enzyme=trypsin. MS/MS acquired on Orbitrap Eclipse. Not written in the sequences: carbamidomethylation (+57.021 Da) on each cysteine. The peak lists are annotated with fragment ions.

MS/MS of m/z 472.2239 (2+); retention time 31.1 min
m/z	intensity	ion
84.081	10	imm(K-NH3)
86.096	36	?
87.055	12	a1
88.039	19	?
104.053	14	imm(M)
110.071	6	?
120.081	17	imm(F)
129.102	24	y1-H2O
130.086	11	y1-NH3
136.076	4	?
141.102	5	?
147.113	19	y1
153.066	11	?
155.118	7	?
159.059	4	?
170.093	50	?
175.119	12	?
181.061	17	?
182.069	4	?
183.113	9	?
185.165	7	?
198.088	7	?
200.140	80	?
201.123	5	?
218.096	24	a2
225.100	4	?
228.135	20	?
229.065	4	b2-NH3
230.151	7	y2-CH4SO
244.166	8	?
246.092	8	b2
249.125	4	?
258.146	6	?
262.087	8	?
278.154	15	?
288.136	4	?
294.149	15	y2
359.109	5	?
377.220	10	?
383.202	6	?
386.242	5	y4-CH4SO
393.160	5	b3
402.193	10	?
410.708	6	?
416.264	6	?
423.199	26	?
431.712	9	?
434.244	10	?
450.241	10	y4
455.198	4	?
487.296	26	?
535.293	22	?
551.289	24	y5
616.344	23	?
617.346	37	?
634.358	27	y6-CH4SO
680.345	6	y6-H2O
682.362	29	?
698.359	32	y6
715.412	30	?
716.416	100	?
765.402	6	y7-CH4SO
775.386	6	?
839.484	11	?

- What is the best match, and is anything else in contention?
  NMFTGVM(ox)K, 98%

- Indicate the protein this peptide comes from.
  Ribosomal protein RPL9 (RPL9, A0A125YRM2), residues 78 to 85.